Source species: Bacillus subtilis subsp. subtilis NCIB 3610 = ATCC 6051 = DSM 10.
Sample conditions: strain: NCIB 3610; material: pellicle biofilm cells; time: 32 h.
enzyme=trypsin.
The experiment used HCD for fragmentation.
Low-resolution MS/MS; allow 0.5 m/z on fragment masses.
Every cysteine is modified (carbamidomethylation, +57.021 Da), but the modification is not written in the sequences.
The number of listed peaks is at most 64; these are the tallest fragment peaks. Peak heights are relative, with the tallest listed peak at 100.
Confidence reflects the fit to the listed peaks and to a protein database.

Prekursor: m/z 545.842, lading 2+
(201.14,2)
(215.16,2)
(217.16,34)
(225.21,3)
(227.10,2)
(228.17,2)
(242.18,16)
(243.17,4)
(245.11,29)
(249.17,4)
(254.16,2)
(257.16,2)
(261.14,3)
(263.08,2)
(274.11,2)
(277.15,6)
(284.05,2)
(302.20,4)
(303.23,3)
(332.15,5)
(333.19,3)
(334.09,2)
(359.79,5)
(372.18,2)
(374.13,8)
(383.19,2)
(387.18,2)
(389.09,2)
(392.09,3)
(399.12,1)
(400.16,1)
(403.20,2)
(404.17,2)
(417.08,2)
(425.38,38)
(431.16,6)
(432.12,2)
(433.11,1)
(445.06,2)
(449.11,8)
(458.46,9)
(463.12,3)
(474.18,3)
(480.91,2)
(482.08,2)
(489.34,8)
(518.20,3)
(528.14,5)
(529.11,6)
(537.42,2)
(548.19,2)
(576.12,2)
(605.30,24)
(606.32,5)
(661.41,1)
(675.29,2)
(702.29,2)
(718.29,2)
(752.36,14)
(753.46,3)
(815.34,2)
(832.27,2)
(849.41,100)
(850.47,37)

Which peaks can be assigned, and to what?
m/z 387.18: y3
m/z 605.30: y5
m/z 752.36: y6
m/z 849.41: y7
m/z 425.38: y7++
m/z 489.34: y8++
m/z 242.18: b2
m/z 225.21: b2-NH3
m/z 606.32: y5 isotope
m/z 753.46: y6 isotope
m/z 850.47: y7 isotope

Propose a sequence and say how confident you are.
LKPFFALVR (confidence 0.99)

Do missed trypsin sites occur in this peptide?
It has none.

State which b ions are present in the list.
b2.

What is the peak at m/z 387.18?
The signal at m/z 387.18 is annotated y3: the last 3 residues (LVR), charge 1+.